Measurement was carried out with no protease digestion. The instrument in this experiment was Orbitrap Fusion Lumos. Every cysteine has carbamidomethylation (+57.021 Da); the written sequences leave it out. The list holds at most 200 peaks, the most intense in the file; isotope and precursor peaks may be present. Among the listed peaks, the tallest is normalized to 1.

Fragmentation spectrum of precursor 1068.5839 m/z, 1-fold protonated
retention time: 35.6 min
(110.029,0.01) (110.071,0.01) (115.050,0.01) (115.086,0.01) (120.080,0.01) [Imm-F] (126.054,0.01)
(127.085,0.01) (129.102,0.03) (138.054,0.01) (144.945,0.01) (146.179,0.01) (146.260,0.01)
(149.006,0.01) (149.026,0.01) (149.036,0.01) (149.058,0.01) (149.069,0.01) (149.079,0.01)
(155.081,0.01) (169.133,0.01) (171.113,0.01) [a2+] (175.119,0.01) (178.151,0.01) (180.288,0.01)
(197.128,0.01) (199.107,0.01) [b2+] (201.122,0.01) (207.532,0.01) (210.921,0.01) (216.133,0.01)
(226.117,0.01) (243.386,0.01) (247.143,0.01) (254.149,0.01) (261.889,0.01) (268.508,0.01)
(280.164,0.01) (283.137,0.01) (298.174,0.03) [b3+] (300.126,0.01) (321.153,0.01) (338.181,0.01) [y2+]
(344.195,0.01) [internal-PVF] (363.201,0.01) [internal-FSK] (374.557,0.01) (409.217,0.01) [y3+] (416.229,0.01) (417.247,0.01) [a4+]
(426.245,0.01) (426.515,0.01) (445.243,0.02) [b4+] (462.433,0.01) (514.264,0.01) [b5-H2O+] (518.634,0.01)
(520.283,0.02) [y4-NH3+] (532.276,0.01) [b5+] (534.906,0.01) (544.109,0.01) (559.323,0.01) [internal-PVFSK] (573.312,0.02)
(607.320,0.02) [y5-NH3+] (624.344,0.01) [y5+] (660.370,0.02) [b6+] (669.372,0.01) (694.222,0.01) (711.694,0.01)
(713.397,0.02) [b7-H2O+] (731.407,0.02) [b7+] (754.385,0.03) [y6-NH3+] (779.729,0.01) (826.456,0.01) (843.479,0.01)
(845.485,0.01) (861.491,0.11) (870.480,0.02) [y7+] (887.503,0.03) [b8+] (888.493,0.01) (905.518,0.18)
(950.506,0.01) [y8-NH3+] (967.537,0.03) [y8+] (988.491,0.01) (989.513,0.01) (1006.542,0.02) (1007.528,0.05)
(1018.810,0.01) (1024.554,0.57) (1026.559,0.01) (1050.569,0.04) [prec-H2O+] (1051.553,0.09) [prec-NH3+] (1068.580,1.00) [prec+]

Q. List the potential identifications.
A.
1. TPVFSKARY [0.99]

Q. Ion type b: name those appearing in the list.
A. b2, b3, b4, b5, b6, b7 and b8.

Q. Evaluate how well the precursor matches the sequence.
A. theoretical_mz=1068.5837; error=+0.2 ppm.